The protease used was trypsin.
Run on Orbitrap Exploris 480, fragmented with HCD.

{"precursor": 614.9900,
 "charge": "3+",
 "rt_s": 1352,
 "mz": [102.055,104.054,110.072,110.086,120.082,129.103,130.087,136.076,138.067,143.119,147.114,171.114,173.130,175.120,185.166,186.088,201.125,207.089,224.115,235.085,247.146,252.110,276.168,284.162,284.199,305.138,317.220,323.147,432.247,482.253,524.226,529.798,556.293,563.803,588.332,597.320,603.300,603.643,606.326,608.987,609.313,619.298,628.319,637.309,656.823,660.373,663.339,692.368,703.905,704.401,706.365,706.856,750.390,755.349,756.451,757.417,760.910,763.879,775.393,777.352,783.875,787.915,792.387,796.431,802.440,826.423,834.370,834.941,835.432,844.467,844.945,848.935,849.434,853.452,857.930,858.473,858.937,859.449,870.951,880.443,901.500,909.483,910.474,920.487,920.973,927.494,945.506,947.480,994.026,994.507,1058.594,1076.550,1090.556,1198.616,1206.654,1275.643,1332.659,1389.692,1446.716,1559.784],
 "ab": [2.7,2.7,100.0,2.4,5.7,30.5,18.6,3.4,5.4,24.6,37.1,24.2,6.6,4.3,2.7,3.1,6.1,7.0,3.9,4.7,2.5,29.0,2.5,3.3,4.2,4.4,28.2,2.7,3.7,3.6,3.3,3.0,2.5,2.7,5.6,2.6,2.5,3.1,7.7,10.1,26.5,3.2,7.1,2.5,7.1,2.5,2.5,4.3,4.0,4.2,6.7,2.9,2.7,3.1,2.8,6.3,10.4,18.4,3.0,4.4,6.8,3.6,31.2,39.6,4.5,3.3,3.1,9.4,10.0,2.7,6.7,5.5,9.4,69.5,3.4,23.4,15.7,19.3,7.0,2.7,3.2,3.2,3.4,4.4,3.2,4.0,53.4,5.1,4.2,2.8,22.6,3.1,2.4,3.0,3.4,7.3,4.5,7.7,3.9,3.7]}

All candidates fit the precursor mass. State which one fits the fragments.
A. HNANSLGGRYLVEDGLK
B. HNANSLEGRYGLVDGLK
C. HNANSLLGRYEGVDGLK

C
The counts of b and y ions that match are 16 for A, 17 for B and 21 for C.

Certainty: very high, 99%
Annotation:
imm. E 102.055
imm. H 110.072
y1-H2O 129.103
y1-NH3 130.087
imm. Y 136.076
internal LG-CO 143.119
y1 147.114
internal LG 171.114
internal SL-CO 173.130
internal NA 186.088
internal SL 201.125
a2 224.115
b2-NH3 235.085
b2 252.110
internal LLG 284.199
b3-H2O 305.138
y3 317.220
b3 323.147
y4 432.247
b5 524.226
y6 588.332
p-H2O+++ 608.987
p-NH3+++ 609.313
b6-H2O 619.298
b11++ 628.319
b6 637.309
b12++ 656.823
y12++ 660.373
b13++ 706.365
b7 750.390
y14++ 760.910
b14++ 763.879
b15-NH3++ 783.875
y15-NH3++ 787.915
b15++ 792.387
y15++ 796.431
y16-NH3++ 844.945
b16++ 848.935
b16++ isotope 849.434
y16++ 853.452
y8 880.443
b9-H2O 945.506
y10-NH3 1076.550
y11 1206.654